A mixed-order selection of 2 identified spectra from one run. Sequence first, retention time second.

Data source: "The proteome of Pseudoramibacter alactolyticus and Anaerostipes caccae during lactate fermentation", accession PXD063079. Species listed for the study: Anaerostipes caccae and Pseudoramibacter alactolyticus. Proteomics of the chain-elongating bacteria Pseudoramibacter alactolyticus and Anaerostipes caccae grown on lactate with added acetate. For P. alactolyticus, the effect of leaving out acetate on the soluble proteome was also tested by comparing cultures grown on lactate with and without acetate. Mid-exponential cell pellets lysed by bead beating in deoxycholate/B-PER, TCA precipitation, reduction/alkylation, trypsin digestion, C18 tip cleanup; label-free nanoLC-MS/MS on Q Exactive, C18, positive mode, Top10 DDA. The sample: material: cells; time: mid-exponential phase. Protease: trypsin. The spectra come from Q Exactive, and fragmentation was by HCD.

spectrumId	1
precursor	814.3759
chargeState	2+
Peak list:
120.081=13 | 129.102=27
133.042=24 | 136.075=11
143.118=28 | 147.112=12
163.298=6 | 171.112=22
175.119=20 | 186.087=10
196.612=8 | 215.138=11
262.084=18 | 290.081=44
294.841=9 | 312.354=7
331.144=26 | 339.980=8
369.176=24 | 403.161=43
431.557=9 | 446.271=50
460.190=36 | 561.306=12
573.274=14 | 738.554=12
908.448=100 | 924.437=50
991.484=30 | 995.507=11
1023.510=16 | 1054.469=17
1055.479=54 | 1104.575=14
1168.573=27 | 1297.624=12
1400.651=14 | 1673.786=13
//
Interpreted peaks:
133.042	immonium C(cam)
136.075	immonium Y
143.118	a2
171.112	b2
175.119	y1
215.138	internal-LT
262.084	internal-C[Carbamidomethyl]E-28
290.081	internal-C[Carbamidomethyl]E
331.144	b3
446.271	y4
460.190	b4
561.306	y5
573.274	b5
908.448	y8
991.484	y9-64
1055.479	y9
1104.575	y10-64
1168.573	y10
1297.624	y11
Top candidate: AVC[Carbamidomethyl]EIM[Oxidation]PYSN[Deamidated]GLTR
ID confidence: 90%
Runners-up: AVC[Carbamidomethyl]EIMP[Oxidation]YSN[Deamidated]GLTR (confidence 5%)
These differ only in where the modification sits.
Eluted at 35.4 min

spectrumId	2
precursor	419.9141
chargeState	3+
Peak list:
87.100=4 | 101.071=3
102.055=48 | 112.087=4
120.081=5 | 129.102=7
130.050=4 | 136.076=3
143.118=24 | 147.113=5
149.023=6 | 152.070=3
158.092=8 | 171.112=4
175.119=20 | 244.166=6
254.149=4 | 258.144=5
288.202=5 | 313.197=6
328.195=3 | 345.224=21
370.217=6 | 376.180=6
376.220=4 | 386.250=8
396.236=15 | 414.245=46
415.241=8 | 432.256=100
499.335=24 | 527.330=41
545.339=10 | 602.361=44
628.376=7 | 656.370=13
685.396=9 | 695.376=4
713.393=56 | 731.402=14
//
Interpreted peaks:
102.055	immonium E
112.087	immonium R-17
143.118	internal-GI-28
158.092	y1-17
171.112	internal-GI
175.119	y1
258.144	internal-GVT
288.202	y2
313.197	b3
328.195	y3-17
345.224	y3
386.250	a4
396.236	b4-18
414.245	b4
432.256	y4
499.335	a5
527.330	b5
545.339	y5
602.361	y6
628.376	a6
656.370	b6
685.396	a7
695.376	b7-18
713.393	b7
731.402	y7
Top candidate: RGVTLEGISGLR
ID confidence: 99%
Eluted at 28.9 min